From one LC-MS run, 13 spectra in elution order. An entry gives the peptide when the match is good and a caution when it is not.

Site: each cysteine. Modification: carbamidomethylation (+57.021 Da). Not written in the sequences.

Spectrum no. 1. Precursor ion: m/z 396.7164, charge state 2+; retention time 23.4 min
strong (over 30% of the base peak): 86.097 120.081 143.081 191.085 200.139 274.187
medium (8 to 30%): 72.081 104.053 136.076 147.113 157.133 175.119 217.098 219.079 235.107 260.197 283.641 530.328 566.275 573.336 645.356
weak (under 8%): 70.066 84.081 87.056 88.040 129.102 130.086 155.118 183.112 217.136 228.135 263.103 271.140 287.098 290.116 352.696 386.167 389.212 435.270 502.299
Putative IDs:
#1 FN[Deamidated]GNVLK	60%
#2 none of these	40%
Fragment annotation: 72.081 V immonium, 84.081 K-NH3 immonium, 86.097 L/I immonium, 87.056 N immonium, 120.081 F immonium, 129.102 y1-H2O, 130.086 y1-NH3, 147.113 y1, 235.107 a2, 260.197 y2, 263.103 b2, 271.140 int. GNV, 287.098 int. N[Deamidated]GN, 386.167 int. N[Deamidated]GNV, 530.328 y5, 645.356 y6

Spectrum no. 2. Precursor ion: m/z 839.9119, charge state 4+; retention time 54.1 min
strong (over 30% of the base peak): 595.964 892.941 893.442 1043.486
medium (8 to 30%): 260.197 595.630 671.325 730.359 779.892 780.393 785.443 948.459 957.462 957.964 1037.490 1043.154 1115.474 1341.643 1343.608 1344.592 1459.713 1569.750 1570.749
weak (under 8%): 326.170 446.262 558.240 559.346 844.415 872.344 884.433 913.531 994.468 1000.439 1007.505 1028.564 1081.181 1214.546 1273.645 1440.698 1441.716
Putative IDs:
#1 IIFNVNHSVDSDVEPEVGENMDKPELGELK as its M+3 isotope	90%
Share of listed intensity explained: 83%
Protein: Complement component 1 Q subcomponent-binding protein, mitochondrial (PSYICH_LOCUS7990, A0A9P0CRZ9)
Protein's organism: Psylliodes chrysocephalus
Fragment annotation: 260.197 y2, 326.170 int. VEP, 446.262 y4, 559.346 y5, 595.630 y16(3+), 595.964 y16(3+) M+1, 671.325 b12(2+), 730.359 y13(2+), 779.892 y14(2+), 780.393 y14(2+) M+1, 785.443 y7, 844.415 y15(2+), 884.433 y16-NH3(2+), 892.941 y16(2+), 893.442 y16(2+) M+1, 913.531 y8, 948.459 y17-H2O(2+), 957.462 y17(2+), 957.964 y17(2+) M+1, 1028.564 y9, 1043.154 y28(3+), 1043.486 y28(3+) M+1, 1273.645 y11, 1341.643 b12, 1459.713 y13, 1569.750 b14, 1570.749 b14 M+1

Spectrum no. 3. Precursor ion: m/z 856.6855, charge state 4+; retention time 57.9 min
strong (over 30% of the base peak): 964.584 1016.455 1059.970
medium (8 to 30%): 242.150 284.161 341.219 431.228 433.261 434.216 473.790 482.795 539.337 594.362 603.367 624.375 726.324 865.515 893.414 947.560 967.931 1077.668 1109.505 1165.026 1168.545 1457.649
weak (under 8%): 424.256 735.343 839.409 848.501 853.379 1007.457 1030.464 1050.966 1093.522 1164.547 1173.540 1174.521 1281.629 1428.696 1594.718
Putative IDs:
#1 QIVKPDIAVIQVSPPDQHGFCSLGTSVDCVR as its M+1 isotope	99%
Share of listed intensity explained: 86%
Protein: Acetyl-CoA hydrolase (PSYICH_LOCUS1176, A0A9P0CIF1)
Protein's organism: Psylliodes chrysocephalus
Fragment annotation: 242.150 b2, 284.161 int. VSP, 341.219 b3, 424.256 b8-H2O(2+), 433.261 b8(2+), 434.216 y3, 473.790 b9-H2O(2+), 482.795 b9(2+), 539.337 b10(2+), 594.362 b11-H2O(2+), 603.367 b11(2+), 735.343 y6, 853.379 y15-NH3(2+), 865.515 b8, 893.414 y8, 947.560 b9-NH3, 964.584 b9, 967.931 y17(2+), 1007.457 y18-H2O(2+), 1016.455 y18(2+), 1050.966 y19-H2O(2+), 1059.970 y19(2+), 1077.668 b10, 1093.522 y10, 1109.505 y20(2+), 1165.026 y21-NH3(2+), 1173.540 y21(2+), 1457.649 y13, 1594.718 y14

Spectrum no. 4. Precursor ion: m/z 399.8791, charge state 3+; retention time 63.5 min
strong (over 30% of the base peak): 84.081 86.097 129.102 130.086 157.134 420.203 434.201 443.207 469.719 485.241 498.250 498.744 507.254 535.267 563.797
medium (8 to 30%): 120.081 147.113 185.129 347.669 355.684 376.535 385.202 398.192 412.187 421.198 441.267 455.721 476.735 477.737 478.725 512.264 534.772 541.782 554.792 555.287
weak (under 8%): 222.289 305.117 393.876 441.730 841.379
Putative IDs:
#1 ALMALVTEALK + a calcium ion in place of two protons (+37.947 Da) (site open)	35%
#2 none of these	65%
Fragment annotation: 84.081 K-NH3 immonium, 86.097 L/I immonium, 129.102 y1-H2O, 130.086 y1-NH3, 147.113 y1, 157.134 a2, 185.129 b2, 393.876 prec-H2O(3+), 441.730 y8(2+), 498.250 y9-H2O(2+), 498.744 y9-NH3(2+), 507.254 y9(2+), 554.792 y10-H2O(2+), 555.287 y10-NH3(2+), 563.797 y10(2+)

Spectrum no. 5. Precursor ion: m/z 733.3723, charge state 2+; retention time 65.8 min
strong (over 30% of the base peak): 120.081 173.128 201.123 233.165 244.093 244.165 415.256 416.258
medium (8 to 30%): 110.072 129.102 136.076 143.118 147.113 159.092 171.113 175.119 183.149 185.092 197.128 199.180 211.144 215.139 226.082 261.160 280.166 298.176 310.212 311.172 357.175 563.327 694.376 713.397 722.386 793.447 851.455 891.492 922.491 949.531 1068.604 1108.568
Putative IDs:
#1 ENIWEVSSYLPK as its M+1 isotope	99%
Share of listed intensity explained: 29%
Protein: Signal peptidase complex subunit 2 (PSYICH_LOCUS289, A0A9P0CIQ9)
Protein's organism: Psylliodes chrysocephalus
Fragment annotation: 129.102 y1-H2O, 136.076 Y immonium, 147.113 y1, 159.092 W immonium, 226.082 b2-H2O, 244.093 b2, 244.165 y2, 357.175 b3, 694.376 y6, 793.447 y7, 922.491 y8, 1108.568 y9

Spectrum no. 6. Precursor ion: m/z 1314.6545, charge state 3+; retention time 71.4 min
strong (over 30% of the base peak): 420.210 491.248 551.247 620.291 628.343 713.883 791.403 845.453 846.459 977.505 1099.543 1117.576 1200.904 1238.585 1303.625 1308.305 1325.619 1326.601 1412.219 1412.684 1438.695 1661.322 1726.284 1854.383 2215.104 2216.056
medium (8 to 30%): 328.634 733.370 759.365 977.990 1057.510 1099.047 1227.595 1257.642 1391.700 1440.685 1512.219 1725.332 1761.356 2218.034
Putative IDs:
#1 RLCISLVQANRDEN[Deamidated]QGVNEQQALADAEALIEAGESK as its M+1 isotope	30%
#2 RLCISLVQANRDENQGVN[Deamidated]EQQALADAEALIEAGESK as its M+1 isotope	25%
#3 RLCISLVQANRDENQGVNEQQ[Deamidated]ALADAEALIEAGESK as its M+1 isotope	10%
#4 RLCISLVQANRDENQGVNEQ[Deamidated]QALADAEALIEAGESK as its M+1 isotope	10%
#5 none of these	25%
Fragment annotation (best match): 420.210 y4, 491.248 y5, 620.291 y6, 713.883 b12(2+), 733.370 y7, 846.459 y8, 977.990 b17(2+), 1099.543 b19(2+), 1117.576 y11, 1227.595 b21(2+), 1303.625 y13, 1308.305 prec-H2O(3+), 1412.684 b25(2+), 1661.322 b30(2+), 1761.356 b32(2+), 1854.383 b34(2+)

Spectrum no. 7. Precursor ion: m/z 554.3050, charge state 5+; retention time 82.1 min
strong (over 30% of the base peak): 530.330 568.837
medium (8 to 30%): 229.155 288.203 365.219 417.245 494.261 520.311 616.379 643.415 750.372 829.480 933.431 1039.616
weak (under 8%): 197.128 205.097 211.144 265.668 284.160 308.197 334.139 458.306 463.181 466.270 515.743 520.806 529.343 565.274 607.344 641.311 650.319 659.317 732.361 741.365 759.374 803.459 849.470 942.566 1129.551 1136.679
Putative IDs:
#1 FGEEADGKVPVSTISIPPLGEILELR as its M+1 isotope	99%
Share of listed intensity explained: 87%
Protein: Tyrosinase copper-binding domain-containing protein (PSYICH_LOCUS2862, A0A9P0CNQ5)
Protein's organism: Psylliodes chrysocephalus
Fragment annotation: 197.128 int. VP, 205.097 b2, 211.144 int. IP, 265.668 y4(2+), 284.160 int. PVS, 288.203 y2, 308.197 int. IPP, 334.139 b3, 365.219 int. PPLG, 417.245 y3, 463.181 b4, 494.261 int. PPLGE, 515.743 b10(2+), 520.311 y9(2+), 530.330 y4, 565.274 b11(2+), 568.837 y10(2+), 607.344 int. PPLGEI, 616.379 y11-H2O(2+), 643.415 y5, 650.319 b13-H2O(2+), 659.317 b13(2+), 750.372 b15-H2O(2+), 759.374 b15(2+), 829.480 y7, 933.431 b9, 942.566 y8, 1039.616 y9, 1129.551 b11, 1136.679 y10

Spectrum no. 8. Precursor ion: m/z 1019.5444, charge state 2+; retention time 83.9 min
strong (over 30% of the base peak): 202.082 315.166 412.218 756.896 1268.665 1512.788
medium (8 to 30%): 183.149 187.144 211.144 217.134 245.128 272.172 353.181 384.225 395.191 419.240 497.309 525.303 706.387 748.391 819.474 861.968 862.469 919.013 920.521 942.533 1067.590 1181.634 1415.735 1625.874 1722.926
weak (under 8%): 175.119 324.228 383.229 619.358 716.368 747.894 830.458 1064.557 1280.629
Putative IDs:
#1 SNLPLPFSNFTLSTVFPR as its M+1 isotope	99%
Share of listed intensity explained: 90%
Protein: UBX domain-containing protein 4 (PSYICH_LOCUS11067, A0A9P0GF24)
Protein's organism: Psylliodes chrysocephalus
Fragment annotation: 175.119 y1, 183.149 int. LP-CO, 202.082 b2, 211.144 int. LP, 217.134 int. PF-CO, 245.128 int. PF, 272.172 y2, 315.166 b3, 324.228 int. LPL, 384.225 a4, 395.191 b4-NH3, 412.218 b4, 419.240 y3, 497.309 a5, 525.303 b5, 619.358 y5, 706.387 y6, 747.894 y13-H2O(2+), 748.391 y13-NH3(2+), 756.896 y13(2+), 819.474 y7, 861.968 y15(2+), 862.469 y15(2+) M+1, 920.521 y8, 1067.590 y9, 1181.634 y10, 1268.665 y11, 1415.735 y12, 1512.788 y13, 1625.874 y14, 1722.926 y15

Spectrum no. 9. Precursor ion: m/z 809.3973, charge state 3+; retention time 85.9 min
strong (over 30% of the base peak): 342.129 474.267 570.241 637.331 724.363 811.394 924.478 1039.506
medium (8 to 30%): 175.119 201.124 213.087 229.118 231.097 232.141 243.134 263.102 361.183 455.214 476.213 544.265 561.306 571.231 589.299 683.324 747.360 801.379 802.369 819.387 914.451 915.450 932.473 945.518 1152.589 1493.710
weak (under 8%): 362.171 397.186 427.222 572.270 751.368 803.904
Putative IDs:
#1 FDVNITELPDEIDLSSYIEGR as its M+1 isotope	99%
Share of listed intensity explained: 92%
Protein: RNA helicase (PSYICH_LOCUS13368, A0A9P0D8Z1)
Protein's organism: Psylliodes chrysocephalus
Fragment annotation: 175.119 y1, 201.124 int. LS, 213.087 int. PD, 229.118 int. ID, 231.097 int. TE, 232.141 y2, 243.134 int. EL, 263.102 b2, 342.129 int. PDE, 361.183 y3, 362.171 b3, 455.214 int. ELPD, 474.267 y4, 476.213 b4, 561.306 a5, 570.241 int. PDEID, 572.270 b5-NH3, 589.299 b5, 637.331 y5, 683.324 int. PDEIDL, 724.363 y6, 747.360 y13(2+), 801.379 b7-H2O, 802.369 b7-NH3, 803.904 y14(2+), 811.394 y7, 819.387 b7, 915.450 b8-NH3, 924.478 y8, 932.473 b8, 1039.506 y9, 1152.589 y10, 1493.710 y13

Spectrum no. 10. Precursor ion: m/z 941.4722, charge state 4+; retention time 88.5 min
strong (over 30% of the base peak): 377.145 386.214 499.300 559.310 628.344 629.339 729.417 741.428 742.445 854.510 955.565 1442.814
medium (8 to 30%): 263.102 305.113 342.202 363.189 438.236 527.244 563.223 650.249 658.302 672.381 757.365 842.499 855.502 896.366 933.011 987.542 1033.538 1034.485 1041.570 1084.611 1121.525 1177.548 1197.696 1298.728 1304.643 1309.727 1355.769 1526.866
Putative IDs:
#1 DFNWSPTDNVVAYWVAEDKDVPASVTLLELPNR as its M+2 isotope	85%
#2 none of these	15%
Share of listed intensity explained: 48%
Protein: Eukaryotic translation initiation factor 3 subunit B (PSYICH_LOCUS8785, A0A9P0CS34)
Protein's organism: Psylliodes chrysocephalus
Fragment annotation: 263.102 b2, 377.145 b3, 386.214 y3, 499.300 y4, 527.244 int. PTDNV, 563.223 b4, 628.344 y5, 650.249 b5, 741.428 y6, 854.510 y7, 955.565 y8, 1309.727 y12

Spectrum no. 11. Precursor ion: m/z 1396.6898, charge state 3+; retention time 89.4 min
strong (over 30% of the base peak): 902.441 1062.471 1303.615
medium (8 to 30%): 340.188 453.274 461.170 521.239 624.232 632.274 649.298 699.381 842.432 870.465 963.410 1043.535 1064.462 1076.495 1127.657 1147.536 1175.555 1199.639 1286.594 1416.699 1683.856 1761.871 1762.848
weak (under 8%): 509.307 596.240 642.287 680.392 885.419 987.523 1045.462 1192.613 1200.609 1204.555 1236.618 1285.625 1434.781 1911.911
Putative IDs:
#1 MAEEYPELIAGVVCQNPLFLNNPGLIQLCPGVQMENK as its M+2 isotope	75%
#2 none of these	25%
Fragment annotation: 340.188 int. PEL, 453.274 int. PELI, 461.170 b4, 509.307 int. PGLIQ, 521.239 y4, 596.240 a5, 624.232 b5, 632.274 y5-NH3, 642.287 int. PGVQME, 649.298 y5, 699.381 int. PLFLNN, 842.432 y15(2+), 885.419 y8-NH3, 902.441 y8, 963.410 b8, 1062.471 y9, 1076.495 b9, 1147.536 b10, 1175.555 y10, 1204.555 b11, 1285.625 b12-H2O, 1286.594 y11-NH3, 1303.615 b12, 1416.699 y12, 1683.856 y15

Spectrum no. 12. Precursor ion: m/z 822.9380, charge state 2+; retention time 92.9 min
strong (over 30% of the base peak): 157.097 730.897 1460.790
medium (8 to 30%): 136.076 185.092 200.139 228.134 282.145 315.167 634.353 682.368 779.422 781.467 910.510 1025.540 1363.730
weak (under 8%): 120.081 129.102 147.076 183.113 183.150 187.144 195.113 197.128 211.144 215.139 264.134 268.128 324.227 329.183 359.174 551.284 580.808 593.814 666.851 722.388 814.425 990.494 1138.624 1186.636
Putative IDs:
#1 SPPPQIDEPIGGRPGK	90%
Mass error: -1.0 ppm
Share of listed intensity explained: 72%
Protein: Uncharacterized protein (PSYICH_LOCUS665, A0A9P0CKB1)
Protein's organism: Psylliodes chrysocephalus
Fragment annotation: 129.102 y1-H2O, 157.097 a2, 183.150 int. PI-CO, 185.092 b2, 195.113 int. PP, 211.144 int. PI, 228.134 int. IGG, 264.134 b3-H2O, 282.145 b3, 551.284 int. PPQID, 682.368 y13(2+), 722.388 y14-NH3(2+), 730.897 y14(2+), 779.422 y15(2+), 781.467 y8, 814.425 prec-NH3(2+), 910.510 y9, 1025.540 y10, 1138.624 y11, 1363.730 y13, 1460.790 y14

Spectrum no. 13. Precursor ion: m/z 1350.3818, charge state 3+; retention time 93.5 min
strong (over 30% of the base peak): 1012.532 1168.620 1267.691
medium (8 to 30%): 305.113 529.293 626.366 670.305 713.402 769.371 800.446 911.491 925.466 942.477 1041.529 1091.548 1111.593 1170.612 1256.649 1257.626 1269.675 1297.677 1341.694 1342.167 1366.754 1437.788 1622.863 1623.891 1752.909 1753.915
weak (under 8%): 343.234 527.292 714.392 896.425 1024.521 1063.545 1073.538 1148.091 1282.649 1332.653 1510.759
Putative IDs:
#1 VKGNQVSPTELENLIMEIEGITDVAVVGVPDSLAGEVPK as its M+2 isotope	98%
Share of listed intensity explained: 68%
Protein: Luciferin 4-monooxygenase (PSYICH_LOCUS7509, A0A9P0CUF8)
Protein's organism: Psylliodes chrysocephalus
Fragment annotation: 343.234 y3, 527.292 b5, 529.293 y5, 626.366 b6, 713.402 b7, 800.446 y8, 911.491 b9, 1012.532 y10, 1091.548 b20(2+), 1111.593 y11, 1148.091 b21(2+), 1168.620 y12, 1267.691 y13, 1269.675 y25(2+), 1282.649 b12, 1332.653 b25-NH3(2+), 1366.754 y14, 1437.788 y15, 1622.863 b15, 1752.909 y18, 1753.915 b16

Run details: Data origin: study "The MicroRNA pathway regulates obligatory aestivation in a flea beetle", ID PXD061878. Taxonomy: Psylliodes chrysocephalus. The study asks whether the microRNA pathway regulates obligatory summer dormancy (aestivation) in the cabbage stem flea beetle. Female adults fed dsRNA against Dicer-1 and Drosha, or control dsRNA against GFP, were sampled before aestivation (5 days) and during aestivation (15 days), with controls also at 30 days. Whole-body proteomes were compared by label-free quantification. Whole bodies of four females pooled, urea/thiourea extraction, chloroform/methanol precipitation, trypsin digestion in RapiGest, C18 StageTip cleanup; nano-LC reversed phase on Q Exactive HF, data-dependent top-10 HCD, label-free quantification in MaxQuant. The protease used was trypsin. Fragmentation: HCD.